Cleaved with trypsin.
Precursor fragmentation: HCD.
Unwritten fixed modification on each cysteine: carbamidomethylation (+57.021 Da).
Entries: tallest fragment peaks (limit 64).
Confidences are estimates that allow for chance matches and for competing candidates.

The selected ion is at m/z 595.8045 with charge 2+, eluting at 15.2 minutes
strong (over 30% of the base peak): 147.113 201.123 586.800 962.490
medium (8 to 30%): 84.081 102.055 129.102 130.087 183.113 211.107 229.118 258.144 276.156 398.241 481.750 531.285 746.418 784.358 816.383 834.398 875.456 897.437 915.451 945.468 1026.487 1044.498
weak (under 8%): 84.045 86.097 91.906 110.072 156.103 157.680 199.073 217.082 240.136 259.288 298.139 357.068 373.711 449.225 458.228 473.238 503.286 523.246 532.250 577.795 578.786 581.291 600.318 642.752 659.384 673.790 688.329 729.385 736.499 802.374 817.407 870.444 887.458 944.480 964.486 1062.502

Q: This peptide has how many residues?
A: The peptide is 10 residues long.

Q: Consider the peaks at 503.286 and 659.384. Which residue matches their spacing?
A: The gap is 156.098, which matches arginine (R), residue mass 156.101.

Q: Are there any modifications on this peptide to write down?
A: No.

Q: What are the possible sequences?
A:
1) EVSESRNLEK [99%]

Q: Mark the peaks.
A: Imm-E-H2O (84.045), Imm-K-NH3 (84.081), Imm-L/I (86.097), a(1) (102.055), y(1)-H2O (129.102), y(1)-NH3 (130.087), y(1) (147.113), internal SE-H2O (199.073), a(2) (201.123), b(2)-H2O (211.107), internal SE (217.082), b(2) (229.118), y(2)-H2O (258.144), y(2) (276.156), b(3)-H2O (298.139), y(6)++ (373.711), b(8)-H2O++ (449.225), b(8)++ (458.228), y(8)-NH3++ (473.238), y(8)++ (481.750), y(4) (503.286), y(9)++ (531.285), p-H2O++ (586.800), y(5) (659.384), b(6) (688.329), y(6)-NH3 (729.385), y(6) (746.418), b(7)-H2O (784.358), b(7) (802.374), y(7) (875.456), a(8) (887.458), b(8)-H2O (897.437), b(8) (915.451), y(8)-H2O (944.480), y(8)-NH3 (945.468), y(8) (962.490), b(9)-H2O (1026.487), b(9) (1044.498)

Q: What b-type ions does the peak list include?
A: b2, b6, b7, b8 and b9.

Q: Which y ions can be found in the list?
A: y1, y2, y4, y5, y6, y7, y8 and y9.